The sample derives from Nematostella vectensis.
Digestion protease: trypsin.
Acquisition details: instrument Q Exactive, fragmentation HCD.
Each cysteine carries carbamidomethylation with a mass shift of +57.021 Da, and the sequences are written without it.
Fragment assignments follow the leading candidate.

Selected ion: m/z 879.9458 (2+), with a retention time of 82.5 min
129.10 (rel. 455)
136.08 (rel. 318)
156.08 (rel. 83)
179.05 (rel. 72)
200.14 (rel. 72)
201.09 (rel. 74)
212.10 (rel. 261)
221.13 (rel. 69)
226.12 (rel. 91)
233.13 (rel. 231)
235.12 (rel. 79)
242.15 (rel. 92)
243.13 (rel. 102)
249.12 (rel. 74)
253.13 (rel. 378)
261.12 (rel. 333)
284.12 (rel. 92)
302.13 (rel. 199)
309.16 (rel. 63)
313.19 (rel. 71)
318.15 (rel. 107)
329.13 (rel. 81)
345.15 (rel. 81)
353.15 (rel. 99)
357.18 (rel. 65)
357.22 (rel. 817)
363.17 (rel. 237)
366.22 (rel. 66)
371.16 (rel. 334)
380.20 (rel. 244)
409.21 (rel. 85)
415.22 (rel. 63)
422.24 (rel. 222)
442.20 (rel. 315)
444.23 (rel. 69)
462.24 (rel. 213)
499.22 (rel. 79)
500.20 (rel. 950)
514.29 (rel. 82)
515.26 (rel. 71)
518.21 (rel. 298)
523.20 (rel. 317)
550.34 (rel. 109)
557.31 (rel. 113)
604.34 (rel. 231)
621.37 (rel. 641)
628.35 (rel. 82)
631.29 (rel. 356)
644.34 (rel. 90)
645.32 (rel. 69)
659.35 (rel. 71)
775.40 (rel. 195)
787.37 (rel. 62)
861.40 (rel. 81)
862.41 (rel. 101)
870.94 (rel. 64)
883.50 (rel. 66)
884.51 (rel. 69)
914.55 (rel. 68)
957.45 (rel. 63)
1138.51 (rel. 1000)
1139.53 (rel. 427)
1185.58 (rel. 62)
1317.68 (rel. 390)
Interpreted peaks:
m/z 345.15: y2
m/z 442.20: y3
m/z 499.22: y4
m/z 1138.51: y11
m/z 200.14: b2
m/z 621.37: b6
m/z 914.55: b9
m/z 1317.68: b14
m/z 659.35: b14²⁺
m/z 604.34: b6-NH3
m/z 870.94: p-H2O²⁺
m/z 212.10: internal GGP
m/z 284.12: internal VDS-H2O
m/z 302.13: internal VDS
m/z 309.16: internal PNP
m/z 318.15: internal GPY
m/z 409.21: internal PPVD
m/z 422.24: internal PNPI
m/z 136.08: immonium Y
Candidates, best first: {"AKPNPIPPVDSSGGPYY": "90%"}
Chemical formula: C81H119N19O25
Theoretical neutral mass: 1757.8625 Da
Share of listed intensity explained: 35%
Backbone bonds with an ion: 6 of 16
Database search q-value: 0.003
Source protein: Gamma-glutamyltransferase (NEMVEDRAFT_v1g202733, A7RVG4)
Species: Nematostella vectensis
Neutral mass: 1757.877 Da
Specificity: one end was not made by the enzyme
Order taken from the database: A1-K2, P3-I6, P7-V9, D10-G13